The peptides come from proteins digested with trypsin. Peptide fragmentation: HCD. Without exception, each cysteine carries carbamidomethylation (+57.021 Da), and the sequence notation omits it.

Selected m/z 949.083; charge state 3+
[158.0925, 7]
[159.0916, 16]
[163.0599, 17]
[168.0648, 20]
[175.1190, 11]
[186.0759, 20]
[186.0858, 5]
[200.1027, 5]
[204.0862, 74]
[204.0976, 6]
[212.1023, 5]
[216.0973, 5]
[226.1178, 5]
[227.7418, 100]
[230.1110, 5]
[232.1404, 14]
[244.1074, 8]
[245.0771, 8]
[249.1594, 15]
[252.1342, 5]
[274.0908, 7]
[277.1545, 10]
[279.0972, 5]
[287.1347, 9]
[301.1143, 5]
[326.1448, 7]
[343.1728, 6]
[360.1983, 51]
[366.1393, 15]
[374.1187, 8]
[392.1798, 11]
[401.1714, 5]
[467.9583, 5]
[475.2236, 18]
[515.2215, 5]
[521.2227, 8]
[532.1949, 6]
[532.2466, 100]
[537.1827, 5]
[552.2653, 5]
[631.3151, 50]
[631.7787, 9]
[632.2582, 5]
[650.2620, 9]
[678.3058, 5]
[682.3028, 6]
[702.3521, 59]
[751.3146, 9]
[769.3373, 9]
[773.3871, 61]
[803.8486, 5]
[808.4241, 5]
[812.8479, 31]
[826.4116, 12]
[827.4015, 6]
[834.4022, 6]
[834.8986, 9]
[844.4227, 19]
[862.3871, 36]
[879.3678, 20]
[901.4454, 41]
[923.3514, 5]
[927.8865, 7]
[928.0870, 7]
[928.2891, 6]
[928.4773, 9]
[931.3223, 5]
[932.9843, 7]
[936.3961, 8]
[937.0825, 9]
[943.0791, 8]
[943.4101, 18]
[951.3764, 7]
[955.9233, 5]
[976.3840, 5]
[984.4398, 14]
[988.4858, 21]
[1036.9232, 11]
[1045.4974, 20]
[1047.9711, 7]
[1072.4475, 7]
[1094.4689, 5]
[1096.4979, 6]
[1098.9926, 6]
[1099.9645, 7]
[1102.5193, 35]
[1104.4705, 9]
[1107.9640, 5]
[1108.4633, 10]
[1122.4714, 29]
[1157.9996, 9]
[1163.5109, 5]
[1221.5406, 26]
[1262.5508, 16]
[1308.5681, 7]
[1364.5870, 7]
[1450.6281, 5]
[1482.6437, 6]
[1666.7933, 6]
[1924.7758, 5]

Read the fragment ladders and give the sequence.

The 3+ precursor at m/z 949.083 corresponds to a neutral mass of 2844.227 Da.

y-ion series, C-terminus onward, starting at 19.018 (water plus a proton):
y1 175.1190: +156.1012 = R
y2 232.1404: +57.0214 = G
y3 360.1983: +128.0579 = Q
y4 475.2236: +115.0253 = D
y5 532.2466: +57.0230 = G
y6 631.3151: +99.0685 = V
y7 702.3521: +71.0370 = A
y8 773.3871: +71.0350 = A
y9 844.4227: +71.0356 = A
y10 901.4454: +57.0227 = G
y11 988.4858: +87.0404 = S
y12 1045.4974: +57.0116 = G
y13 1102.5193: +57.0219 = G
y14 1262.5508: +160.0315 = C(+57.02)
y16 1450.6281: +188.0773 = a gap that could be G + M, or S + T
End of the y ladder to MH+: 1394.61 = unidentified residues

The b series is read from the N-terminus and starts from a proton (1.007):
b2 277.1545: +276.1472 = a gap that could be L/I + Y
b3 392.1798: +115.0253 = D
b4 521.2227: +129.0429 = E
b5 650.2620: +129.0393 = E
b6 751.3146: +101.0526 = T
b7 879.3678: +128.0532 = Q
b8 936.3961: +57.0283 = G
b9 1122.4714: +186.0753 = W
b10 1221.5406: +99.0692 = V
b11 1308.5681: +87.0275 = S
b13 1482.6437: +174.0756 = maybe S + S

The complement of y 1450.6281 lies 87.05 from b 1308.5681: S
The complement of y 1450.6281 lies 87.03 from b 1482.6437: S
The complement of y 1262.5508 lies 101.05 from b 1482.6437: T

Together the steps give <276.1472>DEETQGWVSSSTCGGSGAAAVGDQGR, with each open stretch written as its mass.

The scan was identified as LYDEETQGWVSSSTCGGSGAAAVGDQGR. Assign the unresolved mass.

276.1472 Da is LY, whose residues add up to 276.147.
Calculated mass 2844.226 Da; observed 2844.227 Da.

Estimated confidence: almost certain, 99%
Assigned peaks: 158.0925 y1-NH3, 159.0916 imm. W, 175.1190 y1, 186.0858 int. QG, 200.1027 int. GAA, 212.1023 int. TQ-H2O, 216.0973 int. SGA, 230.1110 int. TQ, 232.1404 y2, 244.1074 int. GW, 245.0771 int. DE, 249.1594 a2, 277.1545 b2, 279.0972 int. YD, 287.1347 int. TQG, 301.1143 int. GDQ, 343.1728 y3-NH3, 360.1983 y3, 374.1187 int. DEE, 392.1798 b3, 475.2236 y4, 515.2215 y5-NH3, 521.2227 b4, 532.2466 y5, 537.1827 int. YDEE, 631.3151 y6, 631.7787 y14++, 632.2582 b5-H2O, 650.2620 b5, 682.3028 y15++, 702.3521 y7, 751.3146 b6, 769.3373 y17++, 773.3871 y8, 803.8486 y18-H2O++, 812.8479 y18++, 826.4116 y9-H2O, 827.4015 y9-NH3, 844.4227 y9, 862.3871 y19++, 879.3678 b7, 901.4454 y10, 936.3961 b8, 943.0791 p-H2O+++, 943.4101 p-NH3+++, 988.4858 y11, 1045.4974 y12, 1047.9711 y22++, 1094.4689 a9, 1102.5193 y13, 1104.4705 b9-H2O, 1122.4714 b9, 1221.5406 b10, 1262.5508 y14, 1308.5681 b11, 1450.6281 y16, 1482.6437 b13